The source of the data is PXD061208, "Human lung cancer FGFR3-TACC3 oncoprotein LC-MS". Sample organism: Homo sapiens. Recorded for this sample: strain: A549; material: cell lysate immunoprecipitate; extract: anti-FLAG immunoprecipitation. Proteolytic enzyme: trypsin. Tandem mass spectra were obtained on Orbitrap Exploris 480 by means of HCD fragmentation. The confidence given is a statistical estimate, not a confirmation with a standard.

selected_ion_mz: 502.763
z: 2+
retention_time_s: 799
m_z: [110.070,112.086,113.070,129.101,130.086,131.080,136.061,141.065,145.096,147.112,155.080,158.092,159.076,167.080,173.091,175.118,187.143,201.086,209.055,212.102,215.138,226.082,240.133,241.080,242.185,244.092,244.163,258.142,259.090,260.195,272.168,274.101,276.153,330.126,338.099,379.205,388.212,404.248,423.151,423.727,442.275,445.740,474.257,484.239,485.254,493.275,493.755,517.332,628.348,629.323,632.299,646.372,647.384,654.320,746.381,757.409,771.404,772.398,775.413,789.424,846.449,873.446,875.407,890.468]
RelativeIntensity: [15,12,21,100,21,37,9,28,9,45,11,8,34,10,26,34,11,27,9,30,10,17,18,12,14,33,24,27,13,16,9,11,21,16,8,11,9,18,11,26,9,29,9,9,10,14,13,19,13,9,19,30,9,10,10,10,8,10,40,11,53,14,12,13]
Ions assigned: {"147.112": "y1 +K", "276.153": "y2 +E", "404.248": "y3 +K", "517.332": "y4 +L", "646.372": "y5 +E", "775.413": "y6 +E", "388.212": "y6^2", "846.449": "y7 +A", "423.727": "y7^2", "474.257": "y8^2 +T", "159.076": "b2 +GT", "129.101": "y1-H2O", "130.086": "y1-NH3", "258.142": "y2-H2O", "757.409": "y6-H2O", "379.205": "y6-H2O^2", "141.065": "b2-H2O", "212.102": "b3-H2O", "131.080": "a2", "493.755": "precursor-H2O^2", "145.096": "int(TA-CO)", "155.080": "int(TA-H2O)", "173.091": "int(TA)", "201.086": "int(AE)", "241.080": "int(EE-H2O)", "242.185": "int(LK)", "259.090": "int(EE)", "330.126": "int(AEE)"}
Proposed sequence: GTAEELKEK - 99%
Matched intensity: 59%; Bond coverage: 8 of 8; Protein match: Histone-lysine N-methyltransferase EZH2 (EZH2, Q15910); Residues: 235-243; Species: Homo sapiens; Residues whose order the peaks leave open: none